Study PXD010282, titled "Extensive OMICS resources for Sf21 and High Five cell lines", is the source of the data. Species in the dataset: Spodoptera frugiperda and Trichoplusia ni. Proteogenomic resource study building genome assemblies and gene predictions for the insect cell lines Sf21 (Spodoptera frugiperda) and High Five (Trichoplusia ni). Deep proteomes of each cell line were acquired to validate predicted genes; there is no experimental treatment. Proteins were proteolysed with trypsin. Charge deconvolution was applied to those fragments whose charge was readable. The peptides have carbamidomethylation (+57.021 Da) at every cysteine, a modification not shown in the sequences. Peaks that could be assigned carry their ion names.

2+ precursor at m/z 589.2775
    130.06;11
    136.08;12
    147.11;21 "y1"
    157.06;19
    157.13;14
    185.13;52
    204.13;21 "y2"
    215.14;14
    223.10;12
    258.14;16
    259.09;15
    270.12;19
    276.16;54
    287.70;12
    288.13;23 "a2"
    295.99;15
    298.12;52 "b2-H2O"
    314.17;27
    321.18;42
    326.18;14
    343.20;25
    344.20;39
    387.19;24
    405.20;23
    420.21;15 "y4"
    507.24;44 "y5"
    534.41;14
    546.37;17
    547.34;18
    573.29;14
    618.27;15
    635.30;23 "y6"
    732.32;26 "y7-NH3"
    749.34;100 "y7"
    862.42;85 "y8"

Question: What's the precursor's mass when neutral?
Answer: Taking the proton mass 1.00728 off the m/z and then multiplying by 2 gives 1176.540 Da.

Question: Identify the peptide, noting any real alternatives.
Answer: EWLNQSSEGK
Match probability: 99%

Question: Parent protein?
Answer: Klarsicht protein isoform X1 (LOC118278077, A0A9R0ERB2, Spodoptera frugiperda), residues 611 to 620; number of other genes with the same peptide: 2.

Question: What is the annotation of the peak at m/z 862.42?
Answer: The peak at m/z 862.42 belongs to y8, i.e. the last 8 residues (LNQSSEGK), charge 1+.